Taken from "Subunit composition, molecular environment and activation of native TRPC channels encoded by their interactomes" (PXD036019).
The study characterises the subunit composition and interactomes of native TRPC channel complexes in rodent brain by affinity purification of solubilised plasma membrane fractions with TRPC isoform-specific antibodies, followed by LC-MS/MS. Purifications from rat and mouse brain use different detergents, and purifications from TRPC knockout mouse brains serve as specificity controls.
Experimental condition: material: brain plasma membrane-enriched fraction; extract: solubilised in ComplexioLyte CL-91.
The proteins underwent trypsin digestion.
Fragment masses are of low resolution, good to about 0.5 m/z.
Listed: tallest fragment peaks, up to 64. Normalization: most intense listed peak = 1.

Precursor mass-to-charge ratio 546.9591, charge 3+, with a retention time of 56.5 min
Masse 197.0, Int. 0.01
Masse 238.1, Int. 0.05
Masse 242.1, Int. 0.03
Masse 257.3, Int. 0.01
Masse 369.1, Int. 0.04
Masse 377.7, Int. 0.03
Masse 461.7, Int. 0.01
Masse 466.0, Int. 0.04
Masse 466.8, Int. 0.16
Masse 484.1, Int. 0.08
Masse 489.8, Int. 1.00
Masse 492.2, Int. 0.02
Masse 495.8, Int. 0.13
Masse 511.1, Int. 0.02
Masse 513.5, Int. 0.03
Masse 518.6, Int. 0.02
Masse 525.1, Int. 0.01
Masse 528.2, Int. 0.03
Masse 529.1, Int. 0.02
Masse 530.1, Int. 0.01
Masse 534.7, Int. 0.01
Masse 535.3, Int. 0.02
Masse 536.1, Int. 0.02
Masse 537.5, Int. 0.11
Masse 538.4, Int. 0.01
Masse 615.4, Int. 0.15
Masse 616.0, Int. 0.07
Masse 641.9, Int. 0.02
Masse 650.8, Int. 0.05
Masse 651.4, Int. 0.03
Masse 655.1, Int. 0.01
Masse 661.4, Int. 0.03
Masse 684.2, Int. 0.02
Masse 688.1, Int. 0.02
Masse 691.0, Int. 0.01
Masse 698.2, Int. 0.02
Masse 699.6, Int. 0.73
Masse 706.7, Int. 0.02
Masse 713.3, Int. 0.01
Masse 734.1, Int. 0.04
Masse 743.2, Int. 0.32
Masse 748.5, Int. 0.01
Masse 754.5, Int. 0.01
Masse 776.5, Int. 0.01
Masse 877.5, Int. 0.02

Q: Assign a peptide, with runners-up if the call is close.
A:
1. GPSPASC[Carbamidomethyl]IDQLPIKR (very high, 99%)

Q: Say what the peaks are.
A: y4 at 513.5 | y6^2 at 377.7 | y10^2 at 615.4 | y11^2 at 650.8 | y12^2 at 699.6 | y12^3 at 466.8 | y13^2 at 743.2 | y13^3 at 495.8 | y14^3 at 528.2 | b3 at 242.1 | y11-H2O^2 at 641.9 | y13-H2O^2 at 734.1 | y13-H2O^3 at 489.8

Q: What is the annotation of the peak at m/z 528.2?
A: The ion y14^3 gives the peak at m/z 528.2; it corresponds to the last 14 residues (PSPASCIDQLPIKR), charge 3+.

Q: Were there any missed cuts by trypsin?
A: The missed-cleavage count is 1, with no cut after K14.